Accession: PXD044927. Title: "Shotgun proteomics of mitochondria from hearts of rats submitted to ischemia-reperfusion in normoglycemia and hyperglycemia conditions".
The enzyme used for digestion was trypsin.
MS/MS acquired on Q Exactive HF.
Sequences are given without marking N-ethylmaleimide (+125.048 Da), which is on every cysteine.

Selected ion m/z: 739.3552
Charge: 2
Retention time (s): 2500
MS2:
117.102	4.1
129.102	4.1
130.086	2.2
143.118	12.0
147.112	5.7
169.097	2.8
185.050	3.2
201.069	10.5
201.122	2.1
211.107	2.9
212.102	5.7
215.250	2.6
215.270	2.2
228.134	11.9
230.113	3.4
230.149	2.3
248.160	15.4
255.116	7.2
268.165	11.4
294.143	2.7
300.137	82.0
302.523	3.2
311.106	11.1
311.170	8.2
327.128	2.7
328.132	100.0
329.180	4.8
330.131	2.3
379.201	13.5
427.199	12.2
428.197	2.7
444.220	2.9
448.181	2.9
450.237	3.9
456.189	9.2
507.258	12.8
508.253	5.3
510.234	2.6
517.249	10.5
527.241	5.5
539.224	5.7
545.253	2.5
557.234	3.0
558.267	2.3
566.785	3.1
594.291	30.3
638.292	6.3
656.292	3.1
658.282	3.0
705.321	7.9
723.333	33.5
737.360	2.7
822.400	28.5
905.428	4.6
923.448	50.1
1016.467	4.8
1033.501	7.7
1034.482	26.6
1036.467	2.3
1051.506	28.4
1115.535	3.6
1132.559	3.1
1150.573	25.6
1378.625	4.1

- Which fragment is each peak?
  147.112	y1 +K
248.160	y2 +T
379.201	y3 +M
450.237	y4 +A
507.258	y5 +G
594.291	y6 +S
723.333	y7 +E
822.400	y8 +V
923.448	y9 +T
1051.506	y10 +Q
1150.573	y11 +V
1378.625	y12 +C
328.132	b2 +VC
427.199	b3 +V
129.102	y1-H2O
130.086	y1-NH3
230.149	y2-H2O
705.321	y7-H2O
1033.501	y10-H2O
1034.482	y10-NH3
517.249	y10-H2O++
1132.559	y11-H2O
566.785	y11-H2O++
638.292	b5-H2O
737.360	b6-H2O
300.137	a2
201.122	internal TV
212.102	internal QT-H2O
228.134	internal VQ
230.113	internal QT
311.170	internal VQT-H2O
329.180	internal VQT
456.189	internal CVQ
557.234	internal CVQT

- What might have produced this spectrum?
  VCVQTVESGAMTK - 0.99

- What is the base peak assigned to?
  Peak m/z 328.132 -> b2: the first 2 residues (VC), charge 1+.

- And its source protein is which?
  Isocitrate dehydrogenase [NADP], mitochondrial (Idh2, P56574), residues 401 to 413 (not unique: other genes encoding it, 1).

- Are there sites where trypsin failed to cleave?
  The peptide contains none.